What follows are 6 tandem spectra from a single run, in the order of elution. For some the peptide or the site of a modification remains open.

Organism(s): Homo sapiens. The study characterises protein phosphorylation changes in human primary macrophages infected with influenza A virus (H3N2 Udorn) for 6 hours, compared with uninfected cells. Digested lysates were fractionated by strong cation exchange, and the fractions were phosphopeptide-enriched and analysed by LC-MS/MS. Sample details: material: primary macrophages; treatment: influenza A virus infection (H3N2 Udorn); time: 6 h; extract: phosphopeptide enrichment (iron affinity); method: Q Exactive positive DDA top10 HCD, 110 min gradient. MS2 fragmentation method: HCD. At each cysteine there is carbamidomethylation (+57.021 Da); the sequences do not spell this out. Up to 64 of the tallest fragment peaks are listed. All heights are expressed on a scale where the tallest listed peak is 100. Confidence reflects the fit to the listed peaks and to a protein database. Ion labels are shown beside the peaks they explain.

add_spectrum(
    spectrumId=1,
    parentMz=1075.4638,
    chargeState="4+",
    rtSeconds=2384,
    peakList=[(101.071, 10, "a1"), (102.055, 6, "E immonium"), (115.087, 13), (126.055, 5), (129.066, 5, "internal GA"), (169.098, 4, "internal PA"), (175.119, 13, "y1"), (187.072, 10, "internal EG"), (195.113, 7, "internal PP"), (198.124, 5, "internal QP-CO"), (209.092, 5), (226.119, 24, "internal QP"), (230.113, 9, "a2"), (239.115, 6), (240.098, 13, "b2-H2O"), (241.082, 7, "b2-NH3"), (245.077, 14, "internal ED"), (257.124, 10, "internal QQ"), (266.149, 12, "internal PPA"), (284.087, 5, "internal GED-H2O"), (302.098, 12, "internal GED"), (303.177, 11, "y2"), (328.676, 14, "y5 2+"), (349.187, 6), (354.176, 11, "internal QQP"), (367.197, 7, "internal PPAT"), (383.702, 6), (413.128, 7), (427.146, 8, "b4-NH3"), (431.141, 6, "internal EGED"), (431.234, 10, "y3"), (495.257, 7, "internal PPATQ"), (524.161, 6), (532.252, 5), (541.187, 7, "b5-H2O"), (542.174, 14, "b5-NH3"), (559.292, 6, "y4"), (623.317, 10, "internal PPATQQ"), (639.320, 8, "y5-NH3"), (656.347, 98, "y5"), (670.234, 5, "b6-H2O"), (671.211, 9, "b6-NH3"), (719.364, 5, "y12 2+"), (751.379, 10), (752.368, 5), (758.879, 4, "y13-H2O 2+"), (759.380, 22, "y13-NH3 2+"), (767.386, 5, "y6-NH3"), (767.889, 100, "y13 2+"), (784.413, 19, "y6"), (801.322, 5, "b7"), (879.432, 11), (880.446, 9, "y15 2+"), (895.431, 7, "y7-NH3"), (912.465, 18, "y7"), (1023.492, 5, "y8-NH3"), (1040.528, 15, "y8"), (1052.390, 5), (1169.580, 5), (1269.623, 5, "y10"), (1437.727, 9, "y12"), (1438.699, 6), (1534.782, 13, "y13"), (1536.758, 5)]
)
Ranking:
- QEGEDELGDEEEGAGDENGHGEQQPQPPATQQQQPQQQR (0.90)

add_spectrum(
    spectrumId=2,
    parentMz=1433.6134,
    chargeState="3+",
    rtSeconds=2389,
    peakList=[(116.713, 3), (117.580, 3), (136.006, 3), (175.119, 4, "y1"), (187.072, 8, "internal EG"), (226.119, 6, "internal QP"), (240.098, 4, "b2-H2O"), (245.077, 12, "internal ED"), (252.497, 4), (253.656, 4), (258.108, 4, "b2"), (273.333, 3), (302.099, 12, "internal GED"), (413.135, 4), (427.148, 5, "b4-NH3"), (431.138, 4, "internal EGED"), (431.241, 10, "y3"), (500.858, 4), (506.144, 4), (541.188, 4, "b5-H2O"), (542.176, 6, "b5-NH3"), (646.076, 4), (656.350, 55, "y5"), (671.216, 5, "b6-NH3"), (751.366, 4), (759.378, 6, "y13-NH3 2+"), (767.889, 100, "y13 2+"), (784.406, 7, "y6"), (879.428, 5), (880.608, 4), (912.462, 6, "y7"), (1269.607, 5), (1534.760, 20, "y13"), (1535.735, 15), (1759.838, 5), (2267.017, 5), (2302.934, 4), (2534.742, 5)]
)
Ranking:
- QEGEDELGDEEEGAGDENGHGEQQPQPPATQQQQPQQQR (0.60)
- another sequence or form (0.40)

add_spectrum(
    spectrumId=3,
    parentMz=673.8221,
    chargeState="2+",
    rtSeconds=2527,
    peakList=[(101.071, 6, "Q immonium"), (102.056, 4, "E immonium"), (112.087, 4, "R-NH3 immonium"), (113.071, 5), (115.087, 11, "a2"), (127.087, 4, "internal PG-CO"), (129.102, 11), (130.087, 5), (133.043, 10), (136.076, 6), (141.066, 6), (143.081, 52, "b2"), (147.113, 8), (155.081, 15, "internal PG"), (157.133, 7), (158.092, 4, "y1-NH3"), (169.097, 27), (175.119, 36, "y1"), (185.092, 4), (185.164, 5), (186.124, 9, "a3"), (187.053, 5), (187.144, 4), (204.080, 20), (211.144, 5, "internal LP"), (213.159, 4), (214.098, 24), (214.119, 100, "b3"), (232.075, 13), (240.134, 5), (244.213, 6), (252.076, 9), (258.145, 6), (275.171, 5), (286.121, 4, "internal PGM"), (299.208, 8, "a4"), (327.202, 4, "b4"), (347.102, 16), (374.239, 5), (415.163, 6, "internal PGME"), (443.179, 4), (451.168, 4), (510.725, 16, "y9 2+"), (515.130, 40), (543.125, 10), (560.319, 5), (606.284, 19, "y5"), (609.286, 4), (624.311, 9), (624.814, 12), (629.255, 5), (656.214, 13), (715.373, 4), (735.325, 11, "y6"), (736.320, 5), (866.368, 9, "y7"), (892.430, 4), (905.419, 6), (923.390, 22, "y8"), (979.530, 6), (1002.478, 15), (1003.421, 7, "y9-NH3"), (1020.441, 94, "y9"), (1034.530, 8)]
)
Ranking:
- AAALPGMESTQDR (0.99)

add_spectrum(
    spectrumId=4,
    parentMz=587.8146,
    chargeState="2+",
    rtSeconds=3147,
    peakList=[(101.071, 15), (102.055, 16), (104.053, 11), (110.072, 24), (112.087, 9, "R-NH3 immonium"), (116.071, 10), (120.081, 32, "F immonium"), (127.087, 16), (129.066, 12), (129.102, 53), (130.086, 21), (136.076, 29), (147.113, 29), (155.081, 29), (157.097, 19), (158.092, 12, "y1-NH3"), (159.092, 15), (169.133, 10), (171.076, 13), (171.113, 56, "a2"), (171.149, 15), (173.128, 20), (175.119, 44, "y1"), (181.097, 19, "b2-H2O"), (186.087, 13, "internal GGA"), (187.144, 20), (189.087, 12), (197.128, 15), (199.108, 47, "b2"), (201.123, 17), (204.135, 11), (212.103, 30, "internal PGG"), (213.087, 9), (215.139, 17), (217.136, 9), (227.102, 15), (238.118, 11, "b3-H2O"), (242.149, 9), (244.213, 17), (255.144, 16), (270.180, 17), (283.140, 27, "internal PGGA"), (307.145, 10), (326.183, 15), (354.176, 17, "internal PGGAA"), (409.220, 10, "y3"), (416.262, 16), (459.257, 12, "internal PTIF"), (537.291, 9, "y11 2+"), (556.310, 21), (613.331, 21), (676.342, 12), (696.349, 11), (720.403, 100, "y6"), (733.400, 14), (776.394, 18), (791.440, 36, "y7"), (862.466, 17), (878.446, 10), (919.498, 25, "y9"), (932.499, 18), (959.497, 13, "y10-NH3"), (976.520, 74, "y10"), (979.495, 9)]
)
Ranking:
- TPGGAAPTIFSR (0.99)

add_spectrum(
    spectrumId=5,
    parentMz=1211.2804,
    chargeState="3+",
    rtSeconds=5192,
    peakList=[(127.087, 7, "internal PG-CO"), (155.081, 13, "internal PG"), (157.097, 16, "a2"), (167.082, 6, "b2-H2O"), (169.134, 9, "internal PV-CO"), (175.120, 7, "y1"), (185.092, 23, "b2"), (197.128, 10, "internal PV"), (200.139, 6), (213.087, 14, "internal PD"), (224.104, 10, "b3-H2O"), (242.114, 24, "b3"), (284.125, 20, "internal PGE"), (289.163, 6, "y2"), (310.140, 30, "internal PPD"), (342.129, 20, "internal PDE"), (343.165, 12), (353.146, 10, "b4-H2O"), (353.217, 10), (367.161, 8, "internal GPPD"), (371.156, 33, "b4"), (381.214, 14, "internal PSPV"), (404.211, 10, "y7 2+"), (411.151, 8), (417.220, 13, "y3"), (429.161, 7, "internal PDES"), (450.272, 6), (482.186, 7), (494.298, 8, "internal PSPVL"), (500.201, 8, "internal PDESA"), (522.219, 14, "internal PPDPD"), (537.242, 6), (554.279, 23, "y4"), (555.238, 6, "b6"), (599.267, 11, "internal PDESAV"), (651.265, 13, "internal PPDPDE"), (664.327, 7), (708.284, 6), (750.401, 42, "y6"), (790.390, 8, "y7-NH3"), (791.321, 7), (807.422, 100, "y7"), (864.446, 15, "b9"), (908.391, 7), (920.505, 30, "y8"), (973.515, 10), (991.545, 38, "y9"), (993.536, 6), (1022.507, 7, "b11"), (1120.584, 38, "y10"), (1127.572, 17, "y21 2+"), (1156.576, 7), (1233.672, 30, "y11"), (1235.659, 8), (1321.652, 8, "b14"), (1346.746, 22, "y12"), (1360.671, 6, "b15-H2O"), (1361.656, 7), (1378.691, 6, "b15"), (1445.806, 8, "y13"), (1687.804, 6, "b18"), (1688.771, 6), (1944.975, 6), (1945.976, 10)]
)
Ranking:
- SPGEPSPVLGTVEAGPPDPDESAVLLEAIGPVHQNR (0.99)

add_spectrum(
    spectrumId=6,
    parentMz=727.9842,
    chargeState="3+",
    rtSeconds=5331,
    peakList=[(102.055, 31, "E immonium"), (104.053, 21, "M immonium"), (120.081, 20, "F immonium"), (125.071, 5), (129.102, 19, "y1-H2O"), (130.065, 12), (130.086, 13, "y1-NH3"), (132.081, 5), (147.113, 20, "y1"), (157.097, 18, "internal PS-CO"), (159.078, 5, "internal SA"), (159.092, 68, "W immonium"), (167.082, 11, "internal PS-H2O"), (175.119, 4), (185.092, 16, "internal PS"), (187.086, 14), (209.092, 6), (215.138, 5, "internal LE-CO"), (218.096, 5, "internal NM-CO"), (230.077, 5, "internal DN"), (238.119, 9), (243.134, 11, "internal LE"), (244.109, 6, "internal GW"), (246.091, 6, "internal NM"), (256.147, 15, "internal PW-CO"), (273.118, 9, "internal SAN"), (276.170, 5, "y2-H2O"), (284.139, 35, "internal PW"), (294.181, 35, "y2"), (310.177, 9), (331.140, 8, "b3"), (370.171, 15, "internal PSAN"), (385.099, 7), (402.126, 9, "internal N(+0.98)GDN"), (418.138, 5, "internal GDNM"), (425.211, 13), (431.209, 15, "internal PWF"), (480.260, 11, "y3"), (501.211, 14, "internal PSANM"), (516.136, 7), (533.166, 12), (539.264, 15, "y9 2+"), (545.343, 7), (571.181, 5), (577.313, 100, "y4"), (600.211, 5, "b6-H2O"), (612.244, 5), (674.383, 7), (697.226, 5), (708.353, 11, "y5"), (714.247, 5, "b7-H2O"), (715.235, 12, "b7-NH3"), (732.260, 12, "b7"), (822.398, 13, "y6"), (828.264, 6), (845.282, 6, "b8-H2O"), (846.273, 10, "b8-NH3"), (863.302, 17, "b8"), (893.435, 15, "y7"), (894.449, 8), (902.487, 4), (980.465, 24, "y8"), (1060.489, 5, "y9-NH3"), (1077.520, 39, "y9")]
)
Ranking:
- SGWN(+0.98)GDNMLEPSANMPWFK (0.95)